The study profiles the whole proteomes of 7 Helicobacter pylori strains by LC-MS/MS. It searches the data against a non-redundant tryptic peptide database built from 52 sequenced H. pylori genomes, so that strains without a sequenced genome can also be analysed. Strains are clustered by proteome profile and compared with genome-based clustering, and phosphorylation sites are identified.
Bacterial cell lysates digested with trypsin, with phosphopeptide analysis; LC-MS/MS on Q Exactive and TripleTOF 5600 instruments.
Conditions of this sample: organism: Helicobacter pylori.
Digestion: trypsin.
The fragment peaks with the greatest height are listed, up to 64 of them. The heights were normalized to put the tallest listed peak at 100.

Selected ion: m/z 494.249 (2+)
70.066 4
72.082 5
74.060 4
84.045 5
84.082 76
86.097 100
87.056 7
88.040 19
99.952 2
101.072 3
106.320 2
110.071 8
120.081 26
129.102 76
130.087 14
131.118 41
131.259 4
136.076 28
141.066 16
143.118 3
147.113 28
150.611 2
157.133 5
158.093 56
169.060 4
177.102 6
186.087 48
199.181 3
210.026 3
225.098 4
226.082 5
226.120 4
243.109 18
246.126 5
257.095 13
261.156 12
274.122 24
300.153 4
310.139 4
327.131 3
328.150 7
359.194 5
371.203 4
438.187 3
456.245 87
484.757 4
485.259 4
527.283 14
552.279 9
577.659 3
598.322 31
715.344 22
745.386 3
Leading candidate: NAGFAAPPDK
Assignment confidence: 0.99
Next best: none
Modifications: none
Intensity explained: 59%
Observed mass: 986.483 Da
Order taken from the database: N1-A2, P8-D9
Peak labels: y1+ +K 147.11, y3+ +PD 359.19, y4+ +P 456.25, y5+ +A 527.28, y6+ +A 598.32, y7+ +F 745.39, b2+ +NA 186.09, b3+ +G 243.11, y1-H2O+ 129.10, y1-NH3+ 130.09, b2-NH3+ 169.06, b3-H2O+ 225.10, b3-NH3+ 226.08, a1+ 87.06, a2+ 158.09, int PPD 310.14, P immonium 70.07, K-NH3 immonium 84.08, D immonium 88.04, F immonium 120.08